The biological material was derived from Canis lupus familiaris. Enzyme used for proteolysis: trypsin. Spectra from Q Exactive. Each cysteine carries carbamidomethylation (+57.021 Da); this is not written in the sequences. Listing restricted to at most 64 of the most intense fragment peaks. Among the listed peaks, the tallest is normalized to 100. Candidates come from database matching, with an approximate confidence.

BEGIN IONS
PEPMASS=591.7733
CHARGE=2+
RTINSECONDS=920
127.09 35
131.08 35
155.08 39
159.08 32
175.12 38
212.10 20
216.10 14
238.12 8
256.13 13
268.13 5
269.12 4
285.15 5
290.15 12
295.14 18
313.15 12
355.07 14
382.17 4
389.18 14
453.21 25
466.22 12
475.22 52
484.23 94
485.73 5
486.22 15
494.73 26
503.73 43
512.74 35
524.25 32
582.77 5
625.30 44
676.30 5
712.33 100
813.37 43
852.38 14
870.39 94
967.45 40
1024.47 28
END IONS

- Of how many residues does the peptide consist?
  12 residues long.

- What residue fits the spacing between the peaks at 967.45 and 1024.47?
  The distance between the peaks is 57.02, which fits the residue mass of glycine (G), 57.02.

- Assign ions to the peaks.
  175.12 (y1 +R) | 290.15 (y2 +D) | 453.21 (y3 +Y) | 524.25 (y4 +A) | 625.30 (y5 +T) | 712.33 (y6 +S) | 813.37 (y7 +T) | 870.39 (y8 +G) | 967.45 (y9 +P) | 484.23 (y9++) | 1024.47 (y10 +G) | 512.74 (y10++) | 159.08 (b2 +SA) | 216.10 (b3 +G) | 313.15 (b4 +P) | 852.38 (y8-H2O) | 475.22 (y9-H2O++) | 503.73 (y10-H2O++) | 295.14 (b4-H2O) | 131.08 (a2) | 285.15 (a4) | 582.77 (precursor-H2O++) | 127.09 (int(GP-CO)) | 155.08 (int(GP)) | 212.10 (int(GPG)) | 238.12 (int(PGT-H2O)) | 256.13 (int(PGT))

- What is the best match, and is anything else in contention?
  SAGPGTSTAYDR, probability 0.99